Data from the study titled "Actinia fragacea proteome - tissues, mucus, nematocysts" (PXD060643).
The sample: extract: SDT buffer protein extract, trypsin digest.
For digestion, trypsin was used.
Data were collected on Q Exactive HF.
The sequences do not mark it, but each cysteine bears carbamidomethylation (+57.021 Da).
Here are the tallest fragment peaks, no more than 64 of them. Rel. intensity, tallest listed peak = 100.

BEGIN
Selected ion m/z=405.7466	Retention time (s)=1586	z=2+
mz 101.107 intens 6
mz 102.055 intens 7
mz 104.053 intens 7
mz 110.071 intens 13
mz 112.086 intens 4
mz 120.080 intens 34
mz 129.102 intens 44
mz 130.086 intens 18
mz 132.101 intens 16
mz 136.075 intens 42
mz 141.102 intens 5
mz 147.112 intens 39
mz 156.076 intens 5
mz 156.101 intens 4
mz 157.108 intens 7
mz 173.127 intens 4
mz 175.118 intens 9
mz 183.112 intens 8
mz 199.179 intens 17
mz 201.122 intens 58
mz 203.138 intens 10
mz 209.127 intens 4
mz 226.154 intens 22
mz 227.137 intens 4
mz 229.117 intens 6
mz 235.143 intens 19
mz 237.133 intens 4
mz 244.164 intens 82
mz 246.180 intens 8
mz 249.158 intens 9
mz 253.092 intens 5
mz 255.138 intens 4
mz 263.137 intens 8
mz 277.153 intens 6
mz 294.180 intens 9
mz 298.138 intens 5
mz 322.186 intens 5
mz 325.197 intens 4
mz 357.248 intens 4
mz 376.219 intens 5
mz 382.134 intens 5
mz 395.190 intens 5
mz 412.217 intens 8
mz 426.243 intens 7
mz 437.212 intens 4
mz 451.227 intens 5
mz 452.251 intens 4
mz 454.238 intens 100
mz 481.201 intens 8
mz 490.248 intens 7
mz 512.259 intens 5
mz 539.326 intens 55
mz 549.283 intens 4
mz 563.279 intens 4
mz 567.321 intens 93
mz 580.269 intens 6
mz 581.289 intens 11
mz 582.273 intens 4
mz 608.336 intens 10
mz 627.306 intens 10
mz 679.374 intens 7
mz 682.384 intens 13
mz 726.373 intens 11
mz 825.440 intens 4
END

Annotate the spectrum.
imm. K: 101.11
imm. E: 102.06
imm. R-NH3: 112.09
y1-H2O: 129.10
y1-NH3: 130.09
y1: 147.11
y2-H2O: 226.15
y2-NH3: 227.14
b2-NH3: 237.13
y2: 244.16
internal PAE: 298.14
b3: 325.20
y3: 357.25
a4: 426.24
b4-NH3: 437.21
b4: 454.24
a5: 539.33
b5: 567.32

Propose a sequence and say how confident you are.
RPAEIPK
Estimated confidence: 0.95
Other possibilities: none close